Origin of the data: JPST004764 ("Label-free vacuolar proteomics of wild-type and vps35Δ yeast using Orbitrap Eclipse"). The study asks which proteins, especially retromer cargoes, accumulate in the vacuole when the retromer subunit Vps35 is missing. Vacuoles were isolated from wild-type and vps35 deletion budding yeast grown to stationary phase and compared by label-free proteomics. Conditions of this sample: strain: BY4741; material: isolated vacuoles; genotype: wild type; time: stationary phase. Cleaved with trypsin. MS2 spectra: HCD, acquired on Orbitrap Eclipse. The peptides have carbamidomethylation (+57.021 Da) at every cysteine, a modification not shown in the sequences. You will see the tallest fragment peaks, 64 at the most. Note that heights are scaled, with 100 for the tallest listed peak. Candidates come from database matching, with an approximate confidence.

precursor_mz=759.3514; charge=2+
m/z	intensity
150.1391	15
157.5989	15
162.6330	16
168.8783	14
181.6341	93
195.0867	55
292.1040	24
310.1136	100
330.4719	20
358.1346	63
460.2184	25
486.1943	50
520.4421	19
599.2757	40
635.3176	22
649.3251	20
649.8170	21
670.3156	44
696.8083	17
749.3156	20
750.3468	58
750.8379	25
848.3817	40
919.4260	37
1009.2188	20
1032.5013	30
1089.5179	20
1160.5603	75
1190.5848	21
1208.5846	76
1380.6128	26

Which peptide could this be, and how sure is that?
HGDPDNIVALGAHSD
P(correct): 0.99

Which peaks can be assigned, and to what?
195.0867 is b2, 292.1040 is b3-H2O, 310.1136 is b3, 358.1346 is y3, 460.2184 is b9^2, 486.1943 is y5, 599.2757 is y6, 649.3251 is b13^2, 670.3156 is y7, 749.3156 is b7, 750.3468 is precursor-H2O^2, 750.8379 is precursor-NH3^2, 848.3817 is b8, 919.4260 is b9, 1032.5013 is b10, 1089.5179 is b11, 1160.5603 is b12, 1190.5848 is y12-H2O, 1208.5846 is y12, 1380.6128 is y14

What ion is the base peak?
The peak at m/z 310.1136 comes from b3, that is, the first 3 residues (HGD), charge 1+.